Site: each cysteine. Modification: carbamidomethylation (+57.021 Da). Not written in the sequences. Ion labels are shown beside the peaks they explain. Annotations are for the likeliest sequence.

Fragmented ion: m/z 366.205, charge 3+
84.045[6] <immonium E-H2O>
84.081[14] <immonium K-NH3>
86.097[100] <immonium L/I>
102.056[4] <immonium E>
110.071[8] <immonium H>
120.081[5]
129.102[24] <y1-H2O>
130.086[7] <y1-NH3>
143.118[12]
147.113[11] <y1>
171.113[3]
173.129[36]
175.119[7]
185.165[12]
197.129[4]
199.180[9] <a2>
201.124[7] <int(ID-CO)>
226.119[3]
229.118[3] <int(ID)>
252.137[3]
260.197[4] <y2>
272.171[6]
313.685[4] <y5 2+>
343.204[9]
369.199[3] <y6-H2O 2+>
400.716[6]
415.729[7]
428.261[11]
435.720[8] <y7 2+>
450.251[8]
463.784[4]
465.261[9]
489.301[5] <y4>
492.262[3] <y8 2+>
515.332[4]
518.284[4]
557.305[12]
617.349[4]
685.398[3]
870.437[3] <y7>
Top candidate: LIDEHTQLK, probability 99%
Mods: none
Monoisotopic mass: 1095.5924 Da
Intensity explained: 57%
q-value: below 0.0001
Residues the ladder does not order: D3-E4, T6-Q7

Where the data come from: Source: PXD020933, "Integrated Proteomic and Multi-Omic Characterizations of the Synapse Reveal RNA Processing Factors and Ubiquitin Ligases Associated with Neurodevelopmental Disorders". Species listed for the study: Homo sapiens and Mus musculus. Conditions of this sample: strain: hiPSC-derived induced neurons; material: induced neurons; time: 3 weeks; extract: postsynaptic density fraction. Digested with trypsin. Measured on Q Exactive (HCD).